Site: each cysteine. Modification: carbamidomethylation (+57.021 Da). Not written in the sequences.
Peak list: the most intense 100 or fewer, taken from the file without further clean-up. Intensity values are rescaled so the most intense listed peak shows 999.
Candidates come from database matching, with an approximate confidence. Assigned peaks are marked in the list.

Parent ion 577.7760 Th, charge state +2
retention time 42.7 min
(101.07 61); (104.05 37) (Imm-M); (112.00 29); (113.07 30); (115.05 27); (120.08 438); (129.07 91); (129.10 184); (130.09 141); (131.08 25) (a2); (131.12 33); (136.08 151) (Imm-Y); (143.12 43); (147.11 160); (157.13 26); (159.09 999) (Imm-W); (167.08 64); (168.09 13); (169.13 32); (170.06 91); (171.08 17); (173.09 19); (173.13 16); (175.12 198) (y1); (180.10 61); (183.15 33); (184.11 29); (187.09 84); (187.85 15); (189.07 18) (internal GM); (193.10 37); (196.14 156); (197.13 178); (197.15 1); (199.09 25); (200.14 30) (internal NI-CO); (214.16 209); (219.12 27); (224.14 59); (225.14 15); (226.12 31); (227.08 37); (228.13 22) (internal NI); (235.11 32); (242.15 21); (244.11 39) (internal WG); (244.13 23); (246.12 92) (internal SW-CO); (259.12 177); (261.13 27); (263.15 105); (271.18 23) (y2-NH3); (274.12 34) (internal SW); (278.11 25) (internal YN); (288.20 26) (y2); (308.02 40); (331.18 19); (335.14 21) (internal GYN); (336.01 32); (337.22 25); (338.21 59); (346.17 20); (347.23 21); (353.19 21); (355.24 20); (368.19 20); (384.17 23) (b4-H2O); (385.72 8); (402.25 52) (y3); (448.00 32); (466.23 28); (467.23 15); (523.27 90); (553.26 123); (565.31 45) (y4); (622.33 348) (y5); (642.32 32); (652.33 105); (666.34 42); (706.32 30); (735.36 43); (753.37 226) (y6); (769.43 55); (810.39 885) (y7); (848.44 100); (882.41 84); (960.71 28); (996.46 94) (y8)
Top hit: ASWGMGYNIR (prob. 99%)
Mods: none; Molecular formula: C51H75N15O14S; Bond coverage: 8 of 9; Precursor neutral mass: 1153.537 Da; Specificity: one end was not made by the enzyme

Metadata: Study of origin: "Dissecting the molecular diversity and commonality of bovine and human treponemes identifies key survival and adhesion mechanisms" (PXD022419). Conditions of this sample: organism: Treponema pedis; material: cell pellet. Enzyme used for proteolysis: trypsin. The mass spectrometer was Q Exactive.